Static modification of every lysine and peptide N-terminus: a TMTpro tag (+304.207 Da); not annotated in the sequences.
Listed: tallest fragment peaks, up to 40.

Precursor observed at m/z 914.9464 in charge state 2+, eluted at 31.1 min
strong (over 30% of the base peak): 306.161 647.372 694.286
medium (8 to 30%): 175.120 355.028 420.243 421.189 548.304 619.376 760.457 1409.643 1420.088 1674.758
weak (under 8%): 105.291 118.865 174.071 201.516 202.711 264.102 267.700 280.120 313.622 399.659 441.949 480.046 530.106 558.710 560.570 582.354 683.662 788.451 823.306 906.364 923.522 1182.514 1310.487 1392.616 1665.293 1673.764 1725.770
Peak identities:
175.120	y1
306.161	y2
421.189	y3
694.286	y6
906.364	y8
1182.514	y10
1409.643	y12
420.243	b1
548.304	b2
647.372	b3
760.457	b4
923.522	b5
1392.616	y12-17
619.376	a3
Proposed peptides:
  DQVIYPDSADDMR, 99%
Mods: only the fixed ones; Chemical formula: C71[13C]7H122N18[15N]2O28S; Mass error: +8.1 ppm; Residues the ladder does not order: P6-D7, S8-D10

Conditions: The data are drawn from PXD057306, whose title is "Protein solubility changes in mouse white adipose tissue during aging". The sample was taken from Mus musculus. Sample conditions: run type: fraction series; material: white adipose tissue; fraction: basic pH reverse phase fraction 12. The peptides come from proteins digested with trypsin. The peptide ions were fragmented by HCD; the mass spectrometer was Q Exactive HF.